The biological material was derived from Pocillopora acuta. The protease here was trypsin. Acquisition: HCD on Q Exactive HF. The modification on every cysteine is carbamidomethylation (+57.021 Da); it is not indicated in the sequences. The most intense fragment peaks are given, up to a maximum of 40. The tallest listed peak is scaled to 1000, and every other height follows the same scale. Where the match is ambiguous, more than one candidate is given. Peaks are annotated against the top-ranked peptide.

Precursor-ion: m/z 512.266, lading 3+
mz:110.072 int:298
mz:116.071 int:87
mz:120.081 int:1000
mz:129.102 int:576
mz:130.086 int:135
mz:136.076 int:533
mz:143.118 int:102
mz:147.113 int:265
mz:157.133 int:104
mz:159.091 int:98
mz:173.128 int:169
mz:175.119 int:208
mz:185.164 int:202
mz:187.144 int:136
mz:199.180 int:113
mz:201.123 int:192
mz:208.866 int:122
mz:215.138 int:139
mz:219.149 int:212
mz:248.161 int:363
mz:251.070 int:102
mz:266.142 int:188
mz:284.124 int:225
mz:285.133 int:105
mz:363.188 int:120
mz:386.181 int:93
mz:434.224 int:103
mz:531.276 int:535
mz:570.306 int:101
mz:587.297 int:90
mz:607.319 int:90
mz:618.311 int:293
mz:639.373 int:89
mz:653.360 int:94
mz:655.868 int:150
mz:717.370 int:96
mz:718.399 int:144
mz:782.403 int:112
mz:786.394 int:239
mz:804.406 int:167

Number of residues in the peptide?
Number of residues: 14.

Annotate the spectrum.
m/z 120.081: imm(F)
m/z 129.102: y1-H2O
m/z 531.276: y5
m/z 248.161: y2
m/z 110.072: imm(H)
m/z 618.311: y6
m/z 147.113: y1
m/z 786.394: b7-H2O
m/z 284.124: int. PAD
m/z 201.123: int. SL
m/z 266.142: y5^2+
m/z 173.128: int. SL-CO
m/z 804.406: b7
m/z 215.138: b2
m/z 187.144: a2
m/z 130.086: y1-NH3
m/z 363.188: y3
m/z 285.133: int. FH
m/z 434.224: y4
m/z 570.306: b5
m/z 717.370: b6
m/z 386.181: int. TFH
m/z 587.297: y11^2+
m/z 116.071: y2-NH3^2+

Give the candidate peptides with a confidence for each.
ITFHAFSLSPADTK (0.99)